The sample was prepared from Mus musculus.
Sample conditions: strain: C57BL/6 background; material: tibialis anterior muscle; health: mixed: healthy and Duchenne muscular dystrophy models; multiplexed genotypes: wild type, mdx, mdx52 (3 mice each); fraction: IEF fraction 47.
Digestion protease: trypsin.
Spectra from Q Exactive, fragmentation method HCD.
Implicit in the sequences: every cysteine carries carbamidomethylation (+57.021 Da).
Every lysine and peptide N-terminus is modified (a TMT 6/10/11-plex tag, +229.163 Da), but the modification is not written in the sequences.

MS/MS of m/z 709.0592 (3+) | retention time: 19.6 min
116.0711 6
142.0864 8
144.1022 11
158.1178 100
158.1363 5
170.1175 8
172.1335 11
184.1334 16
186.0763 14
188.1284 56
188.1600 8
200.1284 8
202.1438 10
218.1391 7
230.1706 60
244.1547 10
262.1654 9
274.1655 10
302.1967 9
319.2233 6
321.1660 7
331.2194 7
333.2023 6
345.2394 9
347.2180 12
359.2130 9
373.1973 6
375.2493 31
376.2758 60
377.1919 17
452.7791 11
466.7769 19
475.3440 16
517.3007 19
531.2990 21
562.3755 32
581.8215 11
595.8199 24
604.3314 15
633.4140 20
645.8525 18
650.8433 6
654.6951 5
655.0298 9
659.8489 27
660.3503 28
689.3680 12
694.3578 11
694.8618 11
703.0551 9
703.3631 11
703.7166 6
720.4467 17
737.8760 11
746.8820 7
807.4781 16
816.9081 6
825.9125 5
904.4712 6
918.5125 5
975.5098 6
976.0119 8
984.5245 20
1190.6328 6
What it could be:
1. EKSEEEQSSASVK: 99%
Formula: C81[13C]12H156N19[15N]3O33
Theoretical neutral mass: 2124.1519 Da
Precursor error: +1.8 ppm
Explained intensity: 45%
Cleavages seen: 10 of 12
Cleavage: one end was not made by the enzyme
Assignments:
* 376.2758 = y1
* 475.3440 = y2
* 562.3755 = y3
* 633.4140 = y4
* 720.4467 = y5
* 807.4781 = y6
* 359.2130 = b1
* 466.7769 = b4^2
* 531.2990 = b5^2
* 1190.6328 = b6
* 595.8199 = b6^2
* 659.8489 = b7^2
* 703.3631 = b8^2
* 746.8820 = b9^2
* 825.9125 = b11^2
* 918.5125 = y7-NH3
* 650.8433 = b7-H2O^2
* 694.3578 = b8-H2O^2
* 737.8760 = b9-H2O^2
* 816.9081 = b11-H2O^2
* 331.2194 = a1
* 703.0551 = prec-H2O^3
* 230.1706 = whole tag
* 660.3503 = b7^2 isotope
* 694.8618 = b8-H2O^2 isotope